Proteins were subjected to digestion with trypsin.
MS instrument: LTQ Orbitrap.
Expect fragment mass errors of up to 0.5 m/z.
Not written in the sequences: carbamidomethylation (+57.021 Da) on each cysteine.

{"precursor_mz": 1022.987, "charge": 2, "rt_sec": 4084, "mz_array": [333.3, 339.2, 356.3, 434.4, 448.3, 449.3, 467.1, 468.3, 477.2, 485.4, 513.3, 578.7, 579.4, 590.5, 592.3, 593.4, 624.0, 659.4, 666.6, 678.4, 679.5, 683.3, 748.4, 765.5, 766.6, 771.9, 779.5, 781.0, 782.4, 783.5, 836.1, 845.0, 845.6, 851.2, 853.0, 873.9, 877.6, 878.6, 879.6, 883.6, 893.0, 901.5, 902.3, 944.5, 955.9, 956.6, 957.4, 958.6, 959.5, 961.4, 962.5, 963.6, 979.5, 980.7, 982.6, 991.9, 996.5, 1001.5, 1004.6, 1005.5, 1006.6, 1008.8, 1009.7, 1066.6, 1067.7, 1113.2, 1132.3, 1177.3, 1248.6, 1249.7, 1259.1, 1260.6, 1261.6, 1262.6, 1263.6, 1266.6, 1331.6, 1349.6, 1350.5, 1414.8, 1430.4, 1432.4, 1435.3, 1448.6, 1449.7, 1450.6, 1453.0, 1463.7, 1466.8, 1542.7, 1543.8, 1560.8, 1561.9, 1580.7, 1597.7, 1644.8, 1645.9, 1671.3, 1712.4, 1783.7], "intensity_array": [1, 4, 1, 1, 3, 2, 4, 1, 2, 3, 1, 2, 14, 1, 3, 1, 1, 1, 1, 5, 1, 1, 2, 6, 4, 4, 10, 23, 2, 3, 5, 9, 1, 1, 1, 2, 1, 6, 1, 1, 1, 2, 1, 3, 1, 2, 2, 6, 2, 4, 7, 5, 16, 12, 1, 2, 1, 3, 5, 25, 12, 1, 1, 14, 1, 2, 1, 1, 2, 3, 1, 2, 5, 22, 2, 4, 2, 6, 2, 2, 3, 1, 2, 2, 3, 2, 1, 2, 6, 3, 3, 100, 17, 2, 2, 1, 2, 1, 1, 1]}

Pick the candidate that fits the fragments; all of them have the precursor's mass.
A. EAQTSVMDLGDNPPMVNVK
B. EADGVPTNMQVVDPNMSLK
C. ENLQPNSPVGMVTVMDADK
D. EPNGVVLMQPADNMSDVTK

Option C. Tally of matched b and y ions: 4 for A, 3 for B, 24 for C and 4 for D.

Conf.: secure, 99%
Fragment matches: b3-18 339.2, y4 448.3, b4-18 467.1, b4 485.4, y5 579.4, b7-18 765.5, b7-18 13C 766.6, y15-18^2 771.9, y7 779.5, y15^2 781.0, b7 783.5, y16-18^2 836.1, y16^2 845.0, y8 878.6, y8 13C 879.6, y17^2 901.5, y18^2 958.6, b9-18 961.4, b9-17 962.5, b9-17 13C 963.6, b9 979.5, b9 13C 980.7, y10 1066.6, y10 13C 1067.7, b12-18 1248.6, b12-17 1249.7, y12 1262.6, y12 13C 1263.6, b12 1266.6, b14-17 1449.7, b14-17 13C 1450.6, y14 1463.7, b14 1466.8, y15-18 1542.7, y15-17 1543.8, y15 1560.8, y15 13C 1561.9, b15 1597.7